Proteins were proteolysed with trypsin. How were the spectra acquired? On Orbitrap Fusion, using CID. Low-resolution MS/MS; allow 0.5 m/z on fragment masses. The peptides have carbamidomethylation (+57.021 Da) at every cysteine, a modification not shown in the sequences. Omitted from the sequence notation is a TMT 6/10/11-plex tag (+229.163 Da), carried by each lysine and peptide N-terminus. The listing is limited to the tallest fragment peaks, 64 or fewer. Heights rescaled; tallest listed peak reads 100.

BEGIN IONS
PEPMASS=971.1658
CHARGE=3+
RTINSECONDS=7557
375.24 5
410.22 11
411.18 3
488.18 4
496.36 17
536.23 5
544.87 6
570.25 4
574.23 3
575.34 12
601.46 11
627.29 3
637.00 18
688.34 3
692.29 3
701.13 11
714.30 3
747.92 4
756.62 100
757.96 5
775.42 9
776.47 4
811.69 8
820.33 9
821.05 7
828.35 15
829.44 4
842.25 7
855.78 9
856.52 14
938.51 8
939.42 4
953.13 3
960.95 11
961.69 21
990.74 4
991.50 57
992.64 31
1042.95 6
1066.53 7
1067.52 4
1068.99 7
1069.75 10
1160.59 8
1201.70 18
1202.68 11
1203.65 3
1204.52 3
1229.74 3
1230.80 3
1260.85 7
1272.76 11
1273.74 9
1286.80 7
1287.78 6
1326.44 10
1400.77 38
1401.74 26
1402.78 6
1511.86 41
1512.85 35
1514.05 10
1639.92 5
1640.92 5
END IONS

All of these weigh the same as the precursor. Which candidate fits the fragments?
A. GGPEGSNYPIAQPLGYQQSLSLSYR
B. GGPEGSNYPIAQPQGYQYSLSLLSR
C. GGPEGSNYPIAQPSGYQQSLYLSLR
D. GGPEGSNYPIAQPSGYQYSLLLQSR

Best fit: B
Matches among the b and y ions: 16 for A, 24 for B, 17 for C and 15 for D.

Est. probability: 99%
Labelled peaks:
375.24: y3
488.18: y4
575.34: y5
688.34: y6
775.42: y7
938.51: y8
1066.53: y9
1229.74: y10
1286.80: y11
1511.86: y13
756.62: y13^2
1639.92: y14
820.33: y14^2
855.78: y15^2
960.95: y17^2
570.25: b4
627.29: b5
714.30: b6
828.35: b7
991.50: b8
496.36: b8^2
1201.70: b10
601.46: b10^2
1272.76: b11
637.00: b11^2
1400.77: b12
701.13: b12^2
842.25: b15^2
1068.99: b18^2
776.47: y7 M+1
829.44: b7 M+1
939.42: y8 M+1
992.64: b8 M+1
1067.52: y9 M+1
1202.68: b10 M+1
1230.80: y10 M+1
1273.74: b11 M+1
1287.78: y11 M+1
1401.74: b12 M+1
1512.85: y13 M+1
1640.92: y14 M+1